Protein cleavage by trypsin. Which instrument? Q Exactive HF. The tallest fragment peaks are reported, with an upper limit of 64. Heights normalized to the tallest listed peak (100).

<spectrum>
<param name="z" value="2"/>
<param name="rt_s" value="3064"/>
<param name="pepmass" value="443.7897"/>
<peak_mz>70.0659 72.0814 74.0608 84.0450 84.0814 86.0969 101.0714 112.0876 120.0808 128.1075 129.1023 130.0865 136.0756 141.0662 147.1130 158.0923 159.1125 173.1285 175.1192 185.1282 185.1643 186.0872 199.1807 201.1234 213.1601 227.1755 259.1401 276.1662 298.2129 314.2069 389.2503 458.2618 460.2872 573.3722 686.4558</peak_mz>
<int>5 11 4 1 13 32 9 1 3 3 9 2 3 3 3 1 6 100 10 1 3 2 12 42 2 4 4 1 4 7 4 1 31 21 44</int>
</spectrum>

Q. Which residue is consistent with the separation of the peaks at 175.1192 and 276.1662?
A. The residue mass of threonine (T) is 101.0477, which matches the gap of 101.0470.

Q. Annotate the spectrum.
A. 175.1192 y1 | 276.1662 y2 | 389.2503 y3 | 460.2872 y4 | 573.3722 y5 | 686.4558 y6 | 201.1234 b2 | 314.2069 b3 | 158.0923 y1-NH3 | 259.1401 y2-NH3 | 74.0608 a1 | 173.1285 a2 | 185.1282 int IA | 185.1643 int VL-CO | 199.1807 int LI-CO | 213.1601 int VL | 227.1755 int LI | 298.2129 int LIA | 72.0814 imm V | 86.0969 imm L/I | 112.0876 imm R-NH3

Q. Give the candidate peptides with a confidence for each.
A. TVLIALTR
Match confidence: 0.99